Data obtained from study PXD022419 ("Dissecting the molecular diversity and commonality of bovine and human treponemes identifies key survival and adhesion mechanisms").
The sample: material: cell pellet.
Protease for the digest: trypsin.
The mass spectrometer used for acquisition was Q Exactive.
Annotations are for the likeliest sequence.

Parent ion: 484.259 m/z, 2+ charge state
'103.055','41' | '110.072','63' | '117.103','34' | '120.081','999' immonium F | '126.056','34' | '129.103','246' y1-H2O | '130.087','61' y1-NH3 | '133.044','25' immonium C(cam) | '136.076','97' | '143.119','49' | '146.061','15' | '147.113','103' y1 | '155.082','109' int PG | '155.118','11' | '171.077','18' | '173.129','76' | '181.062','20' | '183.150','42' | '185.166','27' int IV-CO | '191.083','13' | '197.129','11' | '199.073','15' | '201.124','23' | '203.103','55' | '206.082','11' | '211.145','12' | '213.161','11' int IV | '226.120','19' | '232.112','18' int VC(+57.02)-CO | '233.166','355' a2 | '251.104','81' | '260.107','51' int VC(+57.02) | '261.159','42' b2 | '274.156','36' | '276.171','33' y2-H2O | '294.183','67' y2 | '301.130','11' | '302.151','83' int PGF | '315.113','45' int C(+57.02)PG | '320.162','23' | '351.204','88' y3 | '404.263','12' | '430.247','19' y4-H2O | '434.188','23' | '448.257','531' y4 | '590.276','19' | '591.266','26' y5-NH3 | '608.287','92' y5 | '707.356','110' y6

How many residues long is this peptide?
8 amino acid residues.

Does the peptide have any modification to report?
Affirmative: carbamidomethylation on C4.

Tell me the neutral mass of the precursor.
From (m/z − 1.00728) × 2 we get 966.503 Da.

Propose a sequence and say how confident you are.
FIVC(+57.02)PGFK (99%)